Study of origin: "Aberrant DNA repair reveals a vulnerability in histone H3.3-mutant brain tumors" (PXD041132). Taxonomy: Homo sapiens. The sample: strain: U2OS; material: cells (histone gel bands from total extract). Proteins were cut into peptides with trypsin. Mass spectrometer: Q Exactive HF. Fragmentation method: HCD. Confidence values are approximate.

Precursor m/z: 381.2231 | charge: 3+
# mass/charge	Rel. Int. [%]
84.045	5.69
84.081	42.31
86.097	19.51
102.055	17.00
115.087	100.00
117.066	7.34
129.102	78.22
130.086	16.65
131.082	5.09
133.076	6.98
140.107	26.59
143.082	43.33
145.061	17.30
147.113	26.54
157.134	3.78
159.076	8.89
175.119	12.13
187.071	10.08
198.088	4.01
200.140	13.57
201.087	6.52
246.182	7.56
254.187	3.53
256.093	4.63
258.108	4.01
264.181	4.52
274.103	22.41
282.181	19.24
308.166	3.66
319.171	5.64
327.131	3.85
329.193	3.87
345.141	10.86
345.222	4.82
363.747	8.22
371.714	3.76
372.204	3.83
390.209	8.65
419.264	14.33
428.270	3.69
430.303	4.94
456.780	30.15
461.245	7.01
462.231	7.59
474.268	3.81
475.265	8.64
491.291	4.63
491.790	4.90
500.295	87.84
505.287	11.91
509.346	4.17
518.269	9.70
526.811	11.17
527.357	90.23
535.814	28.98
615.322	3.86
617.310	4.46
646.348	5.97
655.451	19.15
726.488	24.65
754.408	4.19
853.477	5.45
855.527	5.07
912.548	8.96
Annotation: 115.087: a2, 527.357: y4, 500.295: y9++, 129.102: y1-H2O, 143.082: b2, 84.081: immonium K-NH3, 456.780: y8++, 535.814: y10++, 147.113: y1, 726.488: y6, 274.103: SGE internal, 282.181: PK[Propionyl] internal, 655.451: y5, 145.061: SG internal, 102.055: immonium E, 130.086: y1-NH3, 419.264: y7-H2O++, 200.140: AK internal, 526.811: y10-H2O++, 345.141: ASGE internal, 187.071: GE internal, 912.548: y8, 159.076: AS internal, 363.747: y6++, 246.182: y2, 117.066: SG-CO internal, 201.087: EA internal, 84.045: immonium E-H2O, 131.082: AS-CO internal, 855.527: y7, 430.303: y3, 491.790: y9-H2O++ M+1, 491.291: y9-H2O++, 256.093: SGE-H2O internal, 264.181: y4++, 509.346: y4-H2O, 258.108: GEA internal, 428.270: y7++, 254.187: PK[Propionyl]-CO internal
Possible peptides:
1. AASGEAKPK[Propionyl]VK (confidence 90%)
Chemical formula: C50H88N14O16 | Calculated mass: 1140.6503 Da | Precursor mass error: -2.5 ppm | Intensity explained: 82% | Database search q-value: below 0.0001 | From protein: Histone H1.2 (H1-2, P16403) | Residues: 111-121 | Organism: Homo sapiens | Precursor neutral mass: 1140.647 Da | Order taken from the database: none